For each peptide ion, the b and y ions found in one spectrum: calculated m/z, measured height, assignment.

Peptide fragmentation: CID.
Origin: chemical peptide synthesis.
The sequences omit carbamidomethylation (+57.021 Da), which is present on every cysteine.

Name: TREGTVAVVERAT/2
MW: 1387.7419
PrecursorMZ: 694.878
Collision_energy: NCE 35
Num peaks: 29
258.156 7 b2
347.204 17 y3
358.190 1 b7(2+)
387.199 6 b3
407.725 1 b8(2+)
444.220 2 b4
457.259 1 b9(2+)
473.272 1 y9(2+)
476.246 6 y4
521.780 1 b10(2+)
545.268 2 b5
566.304 1 y11(2+)
575.315 20 y5
599.831 100 b11(2+)
635.349 42 b12(2+)
644.336 87 b6
644.354 87 y12(2+)
674.383 13 y6
715.373 10 b7
745.420 28 y7
814.442 32 b8
844.489 15 y8
913.510 23 b9
945.536 4 y9
1002.558 23 y10
1042.553 36 b10
1131.600 28 y11
1198.654 1 b11
1269.691 1 b12

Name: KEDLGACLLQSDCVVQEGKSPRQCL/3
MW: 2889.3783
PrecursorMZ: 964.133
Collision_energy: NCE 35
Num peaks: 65
272.142 1 b5(2+)
292.133 1 y2
337.176 1 y5(2+)
373.172 8 b3
420.191 1 y3
444.218 3 b8(2+)
444.740 3 y7(2+)
473.250 6 y8(2+)
486.256 7 b4
537.772 3 y9(2+)
543.277 5 b5
564.790 2 b10(2+)
576.292 3 y4
601.801 6 y10(2+)
608.306 1 b11(2+)
614.314 13 b6
651.335 11 y11(2+)
665.819 2 b12(2+)
673.345 69 y5
700.869 4 y12(2+)
745.834 3 b13(2+)
760.377 100 y6
774.345 10 b7
780.885 44 y13(2+)
795.369 3 b14(2+)
838.398 10 y14(2+)
844.903 3 b15(2+)
881.914 33 y15(2+)
887.429 20 b8
888.472 21 y7
908.932 4 b16(2+)
945.493 67 y8
945.943 67 y16(2+)
973.453 5 b17(2+)
1000.513 25 b9
1002.485 40 y17(2+)
1059.028 17 y18(2+)
1066.012 11 b19(2+)
1074.536 37 y9
1109.528 26 b20(2+)
1128.572 20 b10
1139.043 49 y19(2+)
1158.054 3 b21(2+)
1174.561 28 y20(2+)
1202.595 72 y10
1203.072 72 y21(2+)
1215.604 4 b11
1236.104 8 b22(2+)
1259.614 59 y22(2+)
1300.134 2 b23(2+)
1301.663 25 y11
1317.128 50 y23(2+)
1330.631 20 b12
1380.149 1 b24(2+)
1381.649 39 y24(2+)
1400.731 5 y12
1490.661 3 b13
1560.762 8 y13
1589.730 9 b14
1675.789 2 y14
1688.798 10 b15
1762.821 5 y15
1816.857 3 b16
1890.880 2 y16
1945.899 3 b17

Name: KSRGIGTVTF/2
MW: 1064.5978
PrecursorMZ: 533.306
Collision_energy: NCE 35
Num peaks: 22
166.086 8 y1
216.134 1 b2
267.134 36 y2
300.185 1 b6(2+)
350.709 6 b7(2+)
366.202 2 y3
372.235 3 b3
400.243 31 b8(2+)
429.257 12 b4
450.767 100 b9(2+)
467.250 1 y4
469.259 1 y9(2+)
524.271 51 y5
542.341 8 b5
599.362 3 b6
637.356 1 y6
694.377 2 y7
700.410 6 b7
799.478 44 b8
850.478 2 y8
900.526 4 b9
937.510 16 y9

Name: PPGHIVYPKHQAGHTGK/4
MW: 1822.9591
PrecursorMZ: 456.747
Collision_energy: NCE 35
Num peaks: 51
147.113 1 y1
167.092 1 y5(3+)
195.100 3 b4(2+)
195.113 3 b2
204.134 2 y2
221.624 1 y4(2+)
233.458 1 y7(3+)
250.135 1 y5(2+)
251.642 19 b5(2+)
279.144 1 y8(3+)
285.653 1 y6(2+)
301.176 36 b6(2+)
305.182 7 y3
321.842 1 y9(3+)
330.524 1 b9(3+)
349.683 2 y7(2+)
354.193 11 y10(3+)
376.210 5 b10(3+)
382.708 15 b7(2+)
389.193 54 b4
408.548 9 y11(3+)
418.212 30 y8(2+)
441.570 4 y12(3+)
442.241 17 y4
442.575 17 b12(3+)
479.265 13 y13(3+)
482.260 7 y9(2+)
495.282 6 b9(2+)
499.262 9 y5
502.277 29 b5
507.269 19 b14(3+)
524.951 3 y14(3+)
530.786 69 y10(2+)
540.951 8 b15(3+)
543.958 7 y15(3+)
559.958 25 b16(3+)
563.811 7 b10(2+)
570.299 35 y6
601.346 23 b6
612.318 100 y11(2+)
627.841 1 b11(2+)
661.852 36 y12(2+)
698.358 6 y7
718.394 5 y13(2+)
760.399 1 b14(2+)
764.409 9 b7
815.434 1 y15(2+)
835.417 6 y8
963.512 1 y9
989.557 2 b9
1060.565 1 y10

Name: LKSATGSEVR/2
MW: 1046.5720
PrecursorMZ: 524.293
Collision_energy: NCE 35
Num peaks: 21
175.119 3 y1
242.186 17 b2
274.145 13 y5(2+)
274.187 13 y2
323.182 1 b7(2+)
329.218 3 b3
360.188 1 y7(2+)
400.255 3 b4
403.230 1 y3
437.237 1 b9(2+)
467.751 16 y9(2+)
490.262 2 y4
501.303 4 b5
547.283 11 y5
558.325 1 b6
645.357 1 b7
648.331 14 y6
719.368 12 y7
774.399 12 b8
806.400 100 y8
873.468 1 b9

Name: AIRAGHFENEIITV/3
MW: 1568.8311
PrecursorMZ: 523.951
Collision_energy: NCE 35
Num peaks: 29
171.118 1 b3(2+)
185.128 1 b2
219.134 38 y2
235.148 1 b5(2+)
303.677 1 b6(2+)
332.218 4 y3
341.230 1 b3
377.211 1 b7(2+)
412.267 1 b4
441.733 2 b8(2+)
445.302 1 y4
469.288 1 b5
498.754 1 b9(2+)
551.282 1 y9(2+)
563.275 10 b10(2+)
574.345 1 y5
579.793 1 y10(2+)
606.347 6 b6
615.312 1 y11(2+)
688.388 1 y6
693.362 1 y12(2+)
726.883 100 b13(2+)
753.415 1 b7
817.430 1 y7
882.458 1 b8
964.499 1 y8
996.501 1 b9
1125.544 1 b10
1238.628 1 b11

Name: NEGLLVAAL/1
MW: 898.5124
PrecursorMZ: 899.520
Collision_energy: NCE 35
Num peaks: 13
244.093 1 b2
274.176 1 y3
301.114 5 b3
373.245 1 y4
414.198 8 b4
486.329 5 y5
527.282 22 b5
599.413 1 y6
626.351 57 b6
656.434 3 y7
697.388 53 b7
768.425 100 b8
785.477 4 y8

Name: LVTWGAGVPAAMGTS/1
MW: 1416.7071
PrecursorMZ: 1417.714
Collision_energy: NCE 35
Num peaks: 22
395.159 1 y4
466.197 1 y5
500.287 1 b4
537.234 2 y6
557.308 1 b5
628.345 1 b6
634.286 100 y7
685.367 4 b7
733.355 3 y8
784.435 24 b8
790.376 7 y9
861.413 4 y10
881.488 1 b9
918.435 18 y11
952.525 7 b10
1023.562 14 b11
1104.514 14 y12
1154.603 23 b12
1205.562 19 y13
1211.624 7 b13
1304.630 1 y14
1312.672 23 b14

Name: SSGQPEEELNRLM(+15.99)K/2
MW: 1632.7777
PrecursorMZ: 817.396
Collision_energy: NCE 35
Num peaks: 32
232.093 1 b3
294.148 4 y2
360.151 11 b4
407.232 5 y3
457.204 2 b5
460.255 1 y7(2+)
524.776 3 y8(2+)
563.333 8 y4
586.247 7 b6
589.298 2 y9(2+)
614.284 5 b11(2+)
637.824 100 y10(2+)
670.826 6 b12(2+)
677.376 21 y5
701.853 4 y11(2+)
715.289 8 b7
730.364 32 y12(2+)
744.343 10 b13(2+)
773.880 19 y13(2+)
790.460 30 y6
844.332 5 b8
919.503 21 y7
957.416 5 b9
1048.546 20 y8
1071.459 4 b10
1177.588 6 y9
1227.560 13 b11
1274.641 84 y10
1340.644 21 b12
1402.699 1 y11
1459.721 1 y12
1487.679 5 b13

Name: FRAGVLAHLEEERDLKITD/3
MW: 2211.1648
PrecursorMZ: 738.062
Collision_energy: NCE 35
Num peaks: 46
235.092 4 y2
266.156 1 b5(2+)
295.181 1 y5(2+)
304.177 3 b2
348.177 2 y3
358.216 1 b7(2+)
375.214 1 b3
426.746 21 b8(2+)
430.745 1 y7(2+)
432.235 1 b4
476.271 7 y4
483.288 11 b9(2+)
495.267 5 y8(2+)
531.304 5 b5
547.809 15 b10(2+)
559.788 3 y9(2+)
589.356 16 y5
612.330 8 b11(2+)
624.309 9 y10(2+)
644.388 11 b6
680.851 13 y11(2+)
704.383 13 y6
715.425 43 b7
749.381 3 y12(2+)
754.902 7 b13(2+)
812.416 76 b14(2+)
841.441 6 y14(2+)
852.484 11 b8
860.484 12 y7
868.958 21 b15(2+)
890.976 1 y15(2+)
919.486 4 y16(2+)
933.005 100 b16(2+)
955.005 8 y17(2+)
965.568 3 b9
989.526 25 y8
989.547 25 b17(2+)
1040.071 4 b18(2+)
1094.611 3 b10
1118.569 3 y9
1223.653 3 b11
1247.611 6 y10
1352.696 2 b12
1360.695 3 y11
1497.754 1 y12
1508.797 1 b13

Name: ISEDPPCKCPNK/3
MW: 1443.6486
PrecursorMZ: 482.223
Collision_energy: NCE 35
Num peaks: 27
147.113 1 y1
201.123 5 b2
259.623 1 y4(2+)
261.156 1 y2
330.166 1 b3
358.208 1 y3
403.686 1 y6(2+)
445.193 22 b4
452.212 1 y7(2+)
464.216 9 b8(2+)
500.739 100 y8(2+)
518.239 1 y4
542.246 1 b5
544.231 1 b9(2+)
558.252 4 y9(2+)
622.774 31 y10(2+)
639.298 1 b6
646.334 1 y5
649.779 5 b11(2+)
666.290 36 y11(2+)
799.329 1 b7
806.365 1 y6
903.418 1 y7
927.424 1 b8
1000.470 1 y8
1087.455 1 b9
1184.507 1 b10

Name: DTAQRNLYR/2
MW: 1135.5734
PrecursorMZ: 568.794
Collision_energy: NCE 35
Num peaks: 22
175.119 3 y1
217.082 1 b2
283.158 1 y4(2+)
288.119 1 b3
338.182 2 y2
343.664 1 b6(2+)
361.209 1 y5(2+)
400.206 1 b7(2+)
416.178 2 b4
425.238 1 y6(2+)
451.266 1 y3
460.757 3 y7(2+)
481.738 1 b8(2+)
511.281 100 y8(2+)
565.309 1 y4
572.279 1 b5
686.322 1 b6
721.410 1 y5
799.406 3 b7
849.469 1 y6
920.506 1 y7
962.469 7 b8

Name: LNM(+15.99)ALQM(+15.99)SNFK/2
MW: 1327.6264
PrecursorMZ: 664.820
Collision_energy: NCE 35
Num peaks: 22
228.134 8 b2
294.181 13 y2
375.170 17 b3
385.679 1 y6(2+)
408.224 12 y3
442.221 1 y7(2+)
446.207 22 b4
495.256 41 y4
551.257 87 y9(2+)
559.291 30 b5
608.278 42 y10(2+)
642.292 58 y5
687.349 14 b6
770.350 100 y6
834.385 14 b7
883.434 66 y7
921.417 6 b8
954.471 64 y8
1035.460 12 b9
1101.507 24 y9
1182.528 11 b10
1215.550 1 y10